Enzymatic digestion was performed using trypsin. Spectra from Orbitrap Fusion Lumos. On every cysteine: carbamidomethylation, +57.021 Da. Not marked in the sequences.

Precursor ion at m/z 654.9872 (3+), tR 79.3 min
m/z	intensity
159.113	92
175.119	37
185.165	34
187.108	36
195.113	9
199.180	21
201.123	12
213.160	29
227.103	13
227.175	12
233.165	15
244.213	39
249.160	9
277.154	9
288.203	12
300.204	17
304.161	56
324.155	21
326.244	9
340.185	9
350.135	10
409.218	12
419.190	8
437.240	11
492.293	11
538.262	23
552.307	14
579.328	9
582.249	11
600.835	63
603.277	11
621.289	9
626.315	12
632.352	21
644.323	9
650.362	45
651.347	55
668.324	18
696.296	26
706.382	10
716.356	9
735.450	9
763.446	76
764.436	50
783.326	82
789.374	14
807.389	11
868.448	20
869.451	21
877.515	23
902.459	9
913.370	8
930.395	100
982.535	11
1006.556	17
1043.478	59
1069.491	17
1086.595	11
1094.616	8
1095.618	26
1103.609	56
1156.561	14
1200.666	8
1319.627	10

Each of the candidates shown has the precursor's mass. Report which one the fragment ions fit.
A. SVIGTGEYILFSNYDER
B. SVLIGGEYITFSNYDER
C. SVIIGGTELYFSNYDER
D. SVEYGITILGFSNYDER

(A)
The number of matched b and y ions is 13 for A, 8 for B, 8 for C and 8 for D.

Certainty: almost certain
Assignments: {"a2": 159.113, "y1": 175.119, "b2": 187.108, "y2": 304.161, "internal-GEY": 350.135, "y3": 419.190, "y4": 582.249, "b7-H2O": 626.315, "b7": 644.323, "y5": 696.296, "y6": 783.326, "b8-H2O": 789.374, "b8": 807.389, "b9-H2O": 902.459, "y7-NH3": 913.370, "y7": 930.395, "y8": 1043.478, "y9": 1156.561, "y10": 1319.627}